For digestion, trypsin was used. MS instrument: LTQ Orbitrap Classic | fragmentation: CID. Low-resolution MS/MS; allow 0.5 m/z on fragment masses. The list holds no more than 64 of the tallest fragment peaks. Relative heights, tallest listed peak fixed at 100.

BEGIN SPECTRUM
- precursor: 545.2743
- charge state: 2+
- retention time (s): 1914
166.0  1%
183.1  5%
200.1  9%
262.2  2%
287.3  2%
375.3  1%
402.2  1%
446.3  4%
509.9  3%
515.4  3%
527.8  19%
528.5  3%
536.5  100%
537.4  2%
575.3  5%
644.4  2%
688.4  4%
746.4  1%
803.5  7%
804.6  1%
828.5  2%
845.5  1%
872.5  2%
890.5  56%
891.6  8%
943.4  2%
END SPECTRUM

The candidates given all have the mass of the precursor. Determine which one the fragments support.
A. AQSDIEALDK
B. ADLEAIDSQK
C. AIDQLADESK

The peptide is AQSDIEALDK (A). Matching b and y ions: 15 for A, 2 for B and 2 for C.

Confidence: very high, 99%
Labelled peaks: p-18^2+ (536.5), y(8) (890.5), b(2) (200.1), y(8) 13C (891.6), y(7) (803.5), y(5) (575.3), b(2)-17 (183.1), y(6) (688.4), y(4) (446.3), b(5) (515.4), y(9)^2+ (509.9), y(2) (262.2), b(8) (828.5), y(8)-18 (872.5), b(6) (644.4), y(3) (375.3), y(7) 13C (804.6), b(4) (402.2)